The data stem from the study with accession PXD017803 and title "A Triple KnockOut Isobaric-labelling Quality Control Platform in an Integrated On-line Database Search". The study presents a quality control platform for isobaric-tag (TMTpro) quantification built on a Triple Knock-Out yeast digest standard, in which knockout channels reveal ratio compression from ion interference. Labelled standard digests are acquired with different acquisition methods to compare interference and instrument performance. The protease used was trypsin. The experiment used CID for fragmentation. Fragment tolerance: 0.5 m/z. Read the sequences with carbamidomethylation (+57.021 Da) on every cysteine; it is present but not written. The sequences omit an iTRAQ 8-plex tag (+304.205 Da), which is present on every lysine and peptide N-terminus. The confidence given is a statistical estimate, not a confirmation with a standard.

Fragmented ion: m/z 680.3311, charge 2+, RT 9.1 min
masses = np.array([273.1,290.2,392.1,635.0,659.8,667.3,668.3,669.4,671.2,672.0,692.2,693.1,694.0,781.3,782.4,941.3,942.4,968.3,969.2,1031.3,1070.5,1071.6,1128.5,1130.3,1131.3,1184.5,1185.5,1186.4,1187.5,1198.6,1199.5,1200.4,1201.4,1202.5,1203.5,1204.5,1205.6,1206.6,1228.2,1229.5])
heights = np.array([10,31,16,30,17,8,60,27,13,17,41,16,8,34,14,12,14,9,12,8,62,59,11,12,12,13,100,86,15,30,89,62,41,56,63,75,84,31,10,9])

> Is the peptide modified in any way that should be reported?
No, nothing to report.

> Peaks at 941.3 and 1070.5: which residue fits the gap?
Gap: 129.2 | Match: glutamate (E) | Residue mass: 129.0

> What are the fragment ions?
290.2 [y2 +DR], 692.2 [y5 +LCE], 968.3 [y7 +FE], 392.1 [b1 +S], 668.3 [b3 +FE], 781.3 [b4 +L], 941.3 [b5 +C], 1070.5 [b6 +E], 1185.5 [b7 +D], 273.1 [y2-17], 671.2 [prec-18(2+)], 669.4 [b3+i], 693.1 [y5+i], 782.4 [b4+i], 1186.4 [b7+i]

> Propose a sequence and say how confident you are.
SFELCEDR
Assignment confidence: 0.99